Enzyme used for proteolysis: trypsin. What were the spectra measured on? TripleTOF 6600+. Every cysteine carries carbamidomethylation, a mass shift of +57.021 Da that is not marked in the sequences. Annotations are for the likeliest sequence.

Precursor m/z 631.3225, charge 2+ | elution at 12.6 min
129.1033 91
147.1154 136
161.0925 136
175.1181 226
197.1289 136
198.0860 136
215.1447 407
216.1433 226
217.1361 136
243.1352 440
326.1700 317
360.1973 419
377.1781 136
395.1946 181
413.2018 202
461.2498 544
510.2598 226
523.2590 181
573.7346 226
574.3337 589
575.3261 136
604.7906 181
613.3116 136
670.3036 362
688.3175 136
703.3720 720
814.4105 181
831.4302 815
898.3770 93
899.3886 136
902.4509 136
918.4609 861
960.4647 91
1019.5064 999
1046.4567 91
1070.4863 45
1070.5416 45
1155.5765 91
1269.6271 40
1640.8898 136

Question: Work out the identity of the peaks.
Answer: 175.1181 y1 +R; 360.1973 y4 +GGA; 461.2498 y5 +T; 574.3337 y6 +L; 703.3720 y7 +E; 831.4302 y8 +Q; 918.4609 y9 +S; 1019.5064 y10 +T; 510.2598 y10++; 243.1352 b2 +EL; 688.3175 b6; 902.4509 b8 +LT; 814.4105 y8-NH3; 326.1700 b3-H2O; 413.2018 b4-H2O; 670.3036 b6-H2O; 1070.4863 b11-NH3

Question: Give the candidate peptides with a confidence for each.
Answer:
#1 ELTSQELTGGAR | very strong

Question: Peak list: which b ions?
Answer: b2, b6 and b8.

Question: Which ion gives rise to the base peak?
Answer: Ion: y10. m/z: 1019.5064. Corresponds to the last 10 residues (TSQELTGGAR), charge 1+.